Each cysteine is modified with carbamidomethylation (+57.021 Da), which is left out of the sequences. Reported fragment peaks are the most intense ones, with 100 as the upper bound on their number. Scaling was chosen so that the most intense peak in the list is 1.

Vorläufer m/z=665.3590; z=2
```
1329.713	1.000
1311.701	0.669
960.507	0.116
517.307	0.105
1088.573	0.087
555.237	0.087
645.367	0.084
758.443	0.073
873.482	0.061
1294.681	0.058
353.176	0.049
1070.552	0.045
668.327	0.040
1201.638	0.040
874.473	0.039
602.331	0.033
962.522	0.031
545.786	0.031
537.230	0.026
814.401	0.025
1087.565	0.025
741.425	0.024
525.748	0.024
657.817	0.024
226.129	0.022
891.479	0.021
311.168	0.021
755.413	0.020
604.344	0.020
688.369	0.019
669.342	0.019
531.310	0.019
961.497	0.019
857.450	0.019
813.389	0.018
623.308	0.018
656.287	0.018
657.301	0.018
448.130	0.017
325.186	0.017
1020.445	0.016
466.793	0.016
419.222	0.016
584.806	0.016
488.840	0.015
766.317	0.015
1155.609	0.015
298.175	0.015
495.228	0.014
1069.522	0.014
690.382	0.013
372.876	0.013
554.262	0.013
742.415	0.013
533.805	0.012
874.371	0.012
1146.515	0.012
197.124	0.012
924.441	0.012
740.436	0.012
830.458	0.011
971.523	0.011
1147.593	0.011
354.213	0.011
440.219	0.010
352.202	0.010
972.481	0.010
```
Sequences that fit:
1) QLQSDLQQK[hydroxyisobutyryl]R (prob. 90%)
Chemical formula: C55H96N18O20
Monoisotopic mass: 1328.7048 Da
Mass error: -1.0 ppm
Order not shown by the fragments: Q8-K9
Explained peaks: y_3 at 517.307; y_4 at 645.367; y_5 at 758.443; y_6 at 873.482; y_7 at 960.507; y_8 at 1088.573; y_9 at 1201.638; b_9 at 1155.609; y_5-NH3 at 741.425; y_8-H2O at 1070.552; b_3-H2O at 352.202; b_3-NH3 at 353.176; b_4-NH3 at 440.219; b_5-H2O at 554.262; b_5-NH3 at 555.237; b_6-NH3 at 668.327; b_8-NH3 at 924.441; p at 1329.713

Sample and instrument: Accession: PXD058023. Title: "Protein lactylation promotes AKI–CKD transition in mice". Species: Mus musculus. The proteins underwent trypsin digestion. Spectrometer: timsTOF Pro. Processing: isotope clusters collapsed and converted to charge 1; other peaks left as measured.